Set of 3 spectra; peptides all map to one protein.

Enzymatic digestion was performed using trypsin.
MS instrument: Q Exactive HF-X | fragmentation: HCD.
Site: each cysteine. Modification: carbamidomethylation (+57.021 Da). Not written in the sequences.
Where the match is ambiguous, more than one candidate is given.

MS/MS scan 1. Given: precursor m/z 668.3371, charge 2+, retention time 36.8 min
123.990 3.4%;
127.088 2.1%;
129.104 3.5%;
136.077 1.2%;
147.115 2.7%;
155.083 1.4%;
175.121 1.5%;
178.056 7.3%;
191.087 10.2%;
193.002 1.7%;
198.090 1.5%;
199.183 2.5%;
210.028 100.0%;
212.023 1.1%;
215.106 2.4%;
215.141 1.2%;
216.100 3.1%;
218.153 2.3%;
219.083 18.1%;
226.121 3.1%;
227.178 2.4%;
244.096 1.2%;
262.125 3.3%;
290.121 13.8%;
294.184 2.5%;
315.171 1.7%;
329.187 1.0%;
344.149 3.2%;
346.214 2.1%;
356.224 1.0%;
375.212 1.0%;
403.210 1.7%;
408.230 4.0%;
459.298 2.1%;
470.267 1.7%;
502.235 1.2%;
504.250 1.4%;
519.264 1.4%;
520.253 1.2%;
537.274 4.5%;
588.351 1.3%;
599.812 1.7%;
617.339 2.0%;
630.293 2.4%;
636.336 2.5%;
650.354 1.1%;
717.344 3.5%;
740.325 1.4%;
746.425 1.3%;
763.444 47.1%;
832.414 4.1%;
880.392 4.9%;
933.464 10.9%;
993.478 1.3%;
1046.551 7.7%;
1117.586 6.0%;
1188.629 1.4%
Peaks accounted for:
- y1-18, 129.104
- y1, 147.115
- b2-64, 155.083
- a2, 191.087
- y2, 218.153
- b2, 219.083
- b3-64, 226.121
- a3, 262.125
- b3, 290.121
- y3-17, 329.187
- y3, 346.214
- a4, 375.212
- b4, 403.210
- y4, 459.298
- b5, 504.250
- precursor-64^2, 636.336
- y7, 832.414
- y8, 933.464
- y9, 1046.551
- y10, 1117.586
- y11, 1188.629
Best match: M[+15.9949]AALTDEELQAK
Posterior probability: 99%
Alternative assignments: none

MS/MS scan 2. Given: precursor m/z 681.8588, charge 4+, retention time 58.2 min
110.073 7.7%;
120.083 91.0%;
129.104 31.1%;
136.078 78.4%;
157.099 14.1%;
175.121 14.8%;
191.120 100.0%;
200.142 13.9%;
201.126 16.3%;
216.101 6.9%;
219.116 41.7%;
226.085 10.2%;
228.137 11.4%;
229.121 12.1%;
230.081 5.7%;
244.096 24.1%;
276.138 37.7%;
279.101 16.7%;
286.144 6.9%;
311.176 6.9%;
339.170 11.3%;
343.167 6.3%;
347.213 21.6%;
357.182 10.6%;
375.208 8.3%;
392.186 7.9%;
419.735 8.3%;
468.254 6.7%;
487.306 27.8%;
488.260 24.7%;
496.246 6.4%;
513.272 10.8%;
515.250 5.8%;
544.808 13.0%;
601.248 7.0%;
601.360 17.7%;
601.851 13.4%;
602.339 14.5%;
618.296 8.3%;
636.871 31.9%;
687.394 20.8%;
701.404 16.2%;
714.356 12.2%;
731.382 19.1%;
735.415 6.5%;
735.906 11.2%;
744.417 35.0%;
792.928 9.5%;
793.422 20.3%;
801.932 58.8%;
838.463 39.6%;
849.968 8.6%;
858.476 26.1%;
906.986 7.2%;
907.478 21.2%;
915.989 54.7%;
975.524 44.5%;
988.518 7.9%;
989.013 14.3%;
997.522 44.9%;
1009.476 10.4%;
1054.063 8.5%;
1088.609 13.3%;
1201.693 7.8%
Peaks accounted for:
- Imm-H, 110.073
- Imm-F, 120.083
- int. GV-28, 129.104
- Imm-Y, 136.078
- int. GV, 157.099
- y1, 175.121
- a2, 191.120
- int. NL-28, 200.142
- int. VE-28, 201.126
- int. NT, 216.101
- b2, 219.116
- int. EN-18, 226.085
- int. NL, 228.137
- int. VE, 229.121
- int. DN, 230.081
- int. EN, 244.096
- b3, 276.138
- int. YD, 279.101
- int. GVE, 286.144
- int. ENL-18, 339.170
- int. VEN, 343.167
- a4, 347.213
- int. ENL, 357.182
- b4, 375.208
- int. LYD, 392.186
- y7^2, 419.735
- y4, 487.306
- y9^2, 544.808
- y5, 602.339
- b6, 618.296
- y11^2, 636.871
- y12^2, 687.394
- y6, 701.404
- b7-17, 714.356
- b7, 731.382
- y13-18^2, 735.415
- y13-17^2, 735.906
- y13^2, 744.417
- y14-18^2, 792.928
- y14-17^2, 793.422
- y14^2, 801.932
- y7, 838.463
- y15-17^2, 849.968
- y15^2, 858.476
- y16-18^2, 906.986
- y16-17^2, 907.478
- y16^2, 915.989
- y8, 975.524
- y17-18^2, 988.518
- y17-17^2, 989.013
- y17^2, 997.522
- b9, 1009.476
- y18^2, 1054.063
- y9, 1088.609
- y10, 1201.693
Best match: AFGVENLYDIDNTALIHHVDQALR
Posterior probability: 99%
Alternative assignments: none

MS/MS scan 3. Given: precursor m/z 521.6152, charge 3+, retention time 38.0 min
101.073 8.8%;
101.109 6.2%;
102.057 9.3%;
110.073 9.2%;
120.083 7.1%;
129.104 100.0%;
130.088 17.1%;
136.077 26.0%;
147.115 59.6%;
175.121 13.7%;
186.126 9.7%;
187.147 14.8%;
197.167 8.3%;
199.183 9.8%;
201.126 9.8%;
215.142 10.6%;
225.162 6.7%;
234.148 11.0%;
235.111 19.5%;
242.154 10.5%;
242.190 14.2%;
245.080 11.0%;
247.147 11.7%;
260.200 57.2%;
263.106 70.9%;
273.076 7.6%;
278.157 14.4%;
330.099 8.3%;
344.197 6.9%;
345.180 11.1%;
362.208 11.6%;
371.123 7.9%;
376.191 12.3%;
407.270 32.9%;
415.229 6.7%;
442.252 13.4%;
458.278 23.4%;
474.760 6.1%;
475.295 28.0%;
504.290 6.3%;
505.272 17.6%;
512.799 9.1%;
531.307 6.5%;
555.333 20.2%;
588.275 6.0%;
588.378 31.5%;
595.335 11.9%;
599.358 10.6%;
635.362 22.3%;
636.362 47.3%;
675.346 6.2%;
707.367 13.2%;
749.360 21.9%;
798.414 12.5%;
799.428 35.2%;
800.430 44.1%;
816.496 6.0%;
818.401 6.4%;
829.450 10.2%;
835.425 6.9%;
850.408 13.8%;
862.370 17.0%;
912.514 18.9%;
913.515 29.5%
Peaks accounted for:
- Imm-Q, 101.073
- Imm-K, 101.109
- Imm-E, 102.057
- y1-18, 129.104
- y1-17, 130.088
- y1, 147.115
- y2, 234.148
- y3-18, 344.197
- y3-17, 345.180
- y3, 362.208
- y4, 475.295
- y5, 588.378
- y7, 816.496
- b7, 862.370
Best match: M[+15.9949]KVQDEDILIQSK
Posterior probability: 99%
Alternative assignments: none

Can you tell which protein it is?
Protein translocase subunit SecA (secA, A0A2R7ZY25, Carnobacterium divergens).

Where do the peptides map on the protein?
MAALTDEELQAK (33-44), AFGVENLYDIDNTALIHHVDQALR (272-295), MKVQDEDILIQSK (561-573).

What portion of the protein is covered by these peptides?
6% coverage, from 49 of 842 residues.